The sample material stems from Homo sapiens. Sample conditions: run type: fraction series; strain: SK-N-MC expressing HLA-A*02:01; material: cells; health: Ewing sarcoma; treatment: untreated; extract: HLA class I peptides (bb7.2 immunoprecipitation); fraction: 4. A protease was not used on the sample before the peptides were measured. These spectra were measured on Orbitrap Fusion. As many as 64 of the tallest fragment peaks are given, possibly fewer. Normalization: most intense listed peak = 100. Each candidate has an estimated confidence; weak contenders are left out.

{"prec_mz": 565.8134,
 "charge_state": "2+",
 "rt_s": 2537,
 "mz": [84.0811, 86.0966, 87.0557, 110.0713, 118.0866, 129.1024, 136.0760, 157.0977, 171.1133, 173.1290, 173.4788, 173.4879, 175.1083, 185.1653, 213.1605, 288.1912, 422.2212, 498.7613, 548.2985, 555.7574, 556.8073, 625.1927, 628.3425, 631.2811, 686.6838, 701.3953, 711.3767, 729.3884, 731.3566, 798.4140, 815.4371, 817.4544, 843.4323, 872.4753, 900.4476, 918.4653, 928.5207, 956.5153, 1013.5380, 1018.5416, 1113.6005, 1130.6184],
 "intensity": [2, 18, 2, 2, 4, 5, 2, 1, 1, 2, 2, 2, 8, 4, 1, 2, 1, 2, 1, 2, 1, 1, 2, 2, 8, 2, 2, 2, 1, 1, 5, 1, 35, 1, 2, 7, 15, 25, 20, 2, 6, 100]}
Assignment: IVDRGSTNLGV [0.99]
Intensity explained: 86%
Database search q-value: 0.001
Taxon: Homo sapiens
Order not fixed by the main ion series: I1-V2, D3-S6
Assignments:
  86.0966 immonium L/I
  87.0557 immonium N
  118.0866 y1
  157.0977 y2-18
  171.1133 internal LG
  175.1083 y2
  185.1653 a2
  213.1605 b2
  288.1912 y3
  422.2212 b8^2
  498.7613 b10-17^2
  556.8073 p-18^2
  628.3425 b6
  701.3953 a7
  711.3767 b7-18
  729.3884 b7
  815.4371 a8
  843.4323 b8
  900.4476 y9-18
  918.4653 y9
  928.5207 a9
  956.5153 b9
  1013.5380 b10
  1130.6184 p